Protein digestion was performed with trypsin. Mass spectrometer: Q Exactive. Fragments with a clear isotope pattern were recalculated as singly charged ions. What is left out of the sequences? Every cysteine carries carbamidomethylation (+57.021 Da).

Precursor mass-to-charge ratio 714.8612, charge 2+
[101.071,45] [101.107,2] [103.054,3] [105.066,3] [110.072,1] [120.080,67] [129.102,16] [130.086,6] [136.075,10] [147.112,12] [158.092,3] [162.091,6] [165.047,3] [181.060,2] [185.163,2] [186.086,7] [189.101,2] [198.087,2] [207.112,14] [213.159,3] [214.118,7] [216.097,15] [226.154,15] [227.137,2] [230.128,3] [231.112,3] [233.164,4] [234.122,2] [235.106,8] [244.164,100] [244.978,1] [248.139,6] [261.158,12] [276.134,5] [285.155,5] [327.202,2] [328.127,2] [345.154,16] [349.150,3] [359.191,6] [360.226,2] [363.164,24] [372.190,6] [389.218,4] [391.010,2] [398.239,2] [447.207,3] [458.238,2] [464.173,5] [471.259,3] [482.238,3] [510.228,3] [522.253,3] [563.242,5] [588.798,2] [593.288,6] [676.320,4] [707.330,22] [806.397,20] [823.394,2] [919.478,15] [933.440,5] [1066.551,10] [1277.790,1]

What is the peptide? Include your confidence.
FSQFLVNAYDPK
Reliability: very strong

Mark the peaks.
y2 = 244.164, imm F = 120.080, imm Q = 101.071, b3 = 363.164, y6 = 707.330, y7 = 806.397, b3-H2O = 345.154, y1-H2O = 129.102, y8 = 919.478, y2-H2O = 226.154, internal-SQ = 216.097, a2 = 207.112, y1 = 147.112, internal-FL = 261.158, y9 = 1066.551, imm Y = 136.075, b2 = 235.106, internal-NA = 186.086, internal-VN = 214.118, y3 = 359.191, y5 = 593.288, internal-QF-CO = 248.139, y1-NH3 = 130.086, internal-NAYD = 464.173, internal-VNA = 285.155, internal-QF = 276.134, internal-FL-CO = 233.164, internal-QFL = 389.218, internal-NA-CO = 158.092, b4 = 510.228, y4 = 522.253, internal-NAY = 349.150, internal-LV = 213.159, a4 = 482.238, internal-LV-CO = 185.163, internal-LVN = 327.202, imm K = 101.107, y10-H2O²⁺ = 588.798, internal-SQ-H2O = 198.087, y2-NH3 = 227.137, internal-FLV = 360.226, internal-LVNA = 398.239